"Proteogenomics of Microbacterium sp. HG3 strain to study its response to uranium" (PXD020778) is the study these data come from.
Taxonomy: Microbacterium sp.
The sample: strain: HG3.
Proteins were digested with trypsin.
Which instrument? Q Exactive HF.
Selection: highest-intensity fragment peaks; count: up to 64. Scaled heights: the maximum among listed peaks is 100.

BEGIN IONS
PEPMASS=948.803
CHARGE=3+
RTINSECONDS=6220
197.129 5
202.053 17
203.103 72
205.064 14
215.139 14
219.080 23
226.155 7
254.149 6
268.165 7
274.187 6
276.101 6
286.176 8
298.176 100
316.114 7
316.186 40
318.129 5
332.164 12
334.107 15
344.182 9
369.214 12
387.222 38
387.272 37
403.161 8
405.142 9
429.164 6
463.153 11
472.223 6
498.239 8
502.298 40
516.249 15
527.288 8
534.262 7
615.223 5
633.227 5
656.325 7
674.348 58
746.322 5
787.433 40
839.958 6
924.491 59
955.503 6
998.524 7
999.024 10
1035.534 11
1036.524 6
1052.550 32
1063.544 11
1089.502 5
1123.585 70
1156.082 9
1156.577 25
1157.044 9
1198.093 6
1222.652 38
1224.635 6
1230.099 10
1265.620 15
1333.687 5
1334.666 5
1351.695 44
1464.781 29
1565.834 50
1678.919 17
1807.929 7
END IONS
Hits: {"TTIAM[+15.9949]GEESTEITLEVAQHLGDDLVR": 0.99}
Formula: C119H198N32O46S
Calculated monoisotopic mass: 2843.3859 Da
Cleavages seen: 18 of 25
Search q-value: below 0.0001
Stretches of unproven order: G6-E8, S9-E11, G21-D22, V25-R26
Fragment matches: 298.176 b3-H2O; 203.103 b2; 1123.585 y10; 924.491 y8; 674.348 y6; 1565.834 y14; 1351.695 y12; 787.433 y7; 316.186 b3; 502.298 y4; 1222.652 y11; 387.222 b4; 387.272 y3; 1052.550 y9; 1464.781 y13; 219.080 int(AM[+15.9949]); 1678.919 y15; 334.107 int(M[+15.9949]GE); 516.249 b5-H2O; 215.139 int(TI); 205.064 int(M[+15.9949]G); 369.214 b4-H2O; 332.164 int(IAM[+15.9949]); 463.153 int(M[+15.9949]GEE); 1035.534 y9-NH3; 999.024 y18²⁺ M+1; 1156.082 y21²⁺; 405.142 int(AM[+15.9949]GE); 344.182 int(TEI); 286.176 int(TIA); 316.114 int(GEE); 656.325 b7-CH4SO; 268.165 int(TIA-H2O); 534.262 b5; 998.524 y18²⁺; 276.101 int(AM[+15.9949]G); 274.187 y2; 839.958 y15²⁺; 1334.666 y12-NH3; 318.129 int(EST); 197.129 int(TI-H2O); 1333.687 y12-H2O